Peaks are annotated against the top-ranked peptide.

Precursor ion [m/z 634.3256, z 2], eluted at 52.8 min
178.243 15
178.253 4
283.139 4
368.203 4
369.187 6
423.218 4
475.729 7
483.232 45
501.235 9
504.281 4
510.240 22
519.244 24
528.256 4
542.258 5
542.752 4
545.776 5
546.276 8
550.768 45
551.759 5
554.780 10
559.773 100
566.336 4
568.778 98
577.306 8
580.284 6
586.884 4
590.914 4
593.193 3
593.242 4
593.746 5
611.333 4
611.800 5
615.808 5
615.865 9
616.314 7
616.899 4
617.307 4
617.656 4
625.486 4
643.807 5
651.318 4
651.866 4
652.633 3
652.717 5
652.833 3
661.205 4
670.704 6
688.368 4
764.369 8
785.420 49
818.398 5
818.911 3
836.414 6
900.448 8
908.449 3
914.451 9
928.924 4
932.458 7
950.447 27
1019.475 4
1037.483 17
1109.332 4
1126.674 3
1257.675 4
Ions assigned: 504.281: y4+ | 688.368: y6+ +PS | 785.420: y7+ +P | 900.448: y8+ +D | 577.306: y10++ +PR | 368.203: b3+ +NPR | 483.232: b4+ +D | 580.284: b5+ +P | 764.369: b7+ +PS | 950.447: b8+ +W | 475.729: b8++ | 1037.483: b9+ +S | 519.244: b9++ | 568.778: b10++ +V | 1019.475: b9-H2O+ | 510.240: b9-H2O++ | 559.773: b10-H2O++ | 369.187: internal PRD
Assignment: NPRDPPSWSVL [almost certain]
Modifications: none; Molecular formula: C57H86N16O17; Precursor mass error: +0.8 ppm; Cleavages seen: 8 of 10; Protein's organism: Homo sapiens; Precursor neutral mass: 1266.637 Da

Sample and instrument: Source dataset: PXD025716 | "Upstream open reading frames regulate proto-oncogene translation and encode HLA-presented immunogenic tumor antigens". Organism: Homo sapiens. Experimental condition: material: CD34-enriched hematopoietic progenitor cells from mobilized blood; clinical group: benign (no hematological malignancy); extract: HLA class I peptides (W6/32 immunoaffinity); method: nano-LC-MS/MS, Orbitrap Fusion Lumos, CID, positive. Measurement was carried out with no protease digestion. Frag. method: CID.